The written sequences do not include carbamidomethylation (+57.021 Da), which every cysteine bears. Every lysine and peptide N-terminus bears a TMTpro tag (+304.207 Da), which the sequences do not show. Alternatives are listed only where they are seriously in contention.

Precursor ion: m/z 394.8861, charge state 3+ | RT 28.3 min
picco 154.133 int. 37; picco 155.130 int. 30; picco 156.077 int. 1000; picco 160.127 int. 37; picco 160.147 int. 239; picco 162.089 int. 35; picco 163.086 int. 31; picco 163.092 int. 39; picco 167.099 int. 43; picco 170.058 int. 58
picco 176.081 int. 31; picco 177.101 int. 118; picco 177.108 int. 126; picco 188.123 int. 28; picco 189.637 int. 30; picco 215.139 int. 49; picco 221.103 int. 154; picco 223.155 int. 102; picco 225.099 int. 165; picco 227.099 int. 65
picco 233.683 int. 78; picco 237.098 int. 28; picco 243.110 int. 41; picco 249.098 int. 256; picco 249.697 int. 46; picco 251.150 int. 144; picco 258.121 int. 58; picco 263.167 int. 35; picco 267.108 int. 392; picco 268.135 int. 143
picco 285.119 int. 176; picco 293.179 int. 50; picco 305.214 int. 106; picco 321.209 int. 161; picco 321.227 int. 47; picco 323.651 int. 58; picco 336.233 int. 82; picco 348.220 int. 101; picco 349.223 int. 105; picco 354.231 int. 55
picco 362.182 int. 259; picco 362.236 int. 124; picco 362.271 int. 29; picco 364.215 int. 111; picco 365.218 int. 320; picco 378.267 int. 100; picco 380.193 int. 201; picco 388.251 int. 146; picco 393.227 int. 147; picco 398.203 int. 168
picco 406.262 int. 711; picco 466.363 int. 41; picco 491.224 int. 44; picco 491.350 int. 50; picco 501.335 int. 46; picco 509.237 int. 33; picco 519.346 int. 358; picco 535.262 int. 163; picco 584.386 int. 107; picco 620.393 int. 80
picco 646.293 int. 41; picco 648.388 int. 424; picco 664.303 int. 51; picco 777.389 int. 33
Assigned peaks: 156.077 [y1 +H] | 285.119 [y2 +E] | 398.203 [y3 +L] | 535.262 [y4 +H] | 268.135 [y4^2] | 664.303 [y5 +E] | 777.389 [y6 +L] | 406.262 [b1 +T] | 519.346 [b2 +L] | 648.388 [b3 +E] | 393.227 [b4^2 +H] | 267.108 [y2-H2O] | 380.193 [y3-H2O] | 646.293 [y5-H2O] | 323.651 [y5-H2O^2] | 501.335 [b2-H2O] | 378.267 [a1] | 491.350 [a2] | 620.393 [a3] | 223.155 [int. HL-CO] | 251.150 [int. HL] | 509.237 [int. EHLE] | 305.214 [intact tag]
Best match: TLEHLEH
ID confidence: very strong, 99%
Chemical formula: C46[13C]7H84N12[15N]2O16
Precursor error: -0.0 ppm
Matched intensity: 57%
Bond coverage: 6 of 6
Protein match: Exocyst complex component 6B (Exoc6b, A6H5Z3)
Protein's organism: Mus musculus
Neutral mass: 1181.636 Da
Cleavage: one end was not made by the enzyme

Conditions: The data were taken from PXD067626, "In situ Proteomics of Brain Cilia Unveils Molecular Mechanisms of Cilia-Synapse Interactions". The sample was prepared from Mus musculus. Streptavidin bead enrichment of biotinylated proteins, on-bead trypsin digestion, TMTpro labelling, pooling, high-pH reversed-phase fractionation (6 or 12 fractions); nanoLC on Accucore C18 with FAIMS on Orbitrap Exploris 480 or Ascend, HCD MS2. The sample: extract: streptavidin-enriched biotinylated proteins; fraction: fraction 2. Proteins were proteolysed with trypsin. Tandem mass spectra were obtained by HCD.